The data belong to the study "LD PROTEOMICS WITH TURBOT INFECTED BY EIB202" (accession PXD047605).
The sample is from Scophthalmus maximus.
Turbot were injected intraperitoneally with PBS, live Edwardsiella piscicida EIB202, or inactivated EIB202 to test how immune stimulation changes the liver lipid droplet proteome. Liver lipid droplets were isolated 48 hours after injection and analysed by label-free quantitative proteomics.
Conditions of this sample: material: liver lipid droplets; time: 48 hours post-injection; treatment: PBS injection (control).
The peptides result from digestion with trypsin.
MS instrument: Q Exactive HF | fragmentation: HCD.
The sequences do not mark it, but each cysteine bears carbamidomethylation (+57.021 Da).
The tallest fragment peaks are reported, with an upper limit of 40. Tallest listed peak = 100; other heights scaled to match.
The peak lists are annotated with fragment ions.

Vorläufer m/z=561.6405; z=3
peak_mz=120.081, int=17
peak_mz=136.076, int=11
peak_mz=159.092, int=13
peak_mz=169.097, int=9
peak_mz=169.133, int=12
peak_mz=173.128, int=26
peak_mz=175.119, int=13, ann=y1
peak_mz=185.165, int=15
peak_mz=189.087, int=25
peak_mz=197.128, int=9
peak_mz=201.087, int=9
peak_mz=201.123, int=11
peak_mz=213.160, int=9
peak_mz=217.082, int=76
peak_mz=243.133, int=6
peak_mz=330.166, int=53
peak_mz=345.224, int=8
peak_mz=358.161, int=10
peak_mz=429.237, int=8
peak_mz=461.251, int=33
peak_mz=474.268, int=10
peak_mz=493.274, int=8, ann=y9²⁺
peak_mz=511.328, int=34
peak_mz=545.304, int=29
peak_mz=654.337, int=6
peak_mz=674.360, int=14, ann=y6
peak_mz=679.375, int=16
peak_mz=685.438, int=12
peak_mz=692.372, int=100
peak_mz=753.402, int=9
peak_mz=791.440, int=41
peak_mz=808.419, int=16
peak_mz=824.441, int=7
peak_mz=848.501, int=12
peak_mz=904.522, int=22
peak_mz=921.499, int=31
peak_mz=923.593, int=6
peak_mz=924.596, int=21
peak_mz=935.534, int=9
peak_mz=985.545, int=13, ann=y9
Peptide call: GAVEEVLPTLSQQGVR
Confidence: toss-up
Other candidates: none in contention
Precursor neutral mass: 1681.900 Da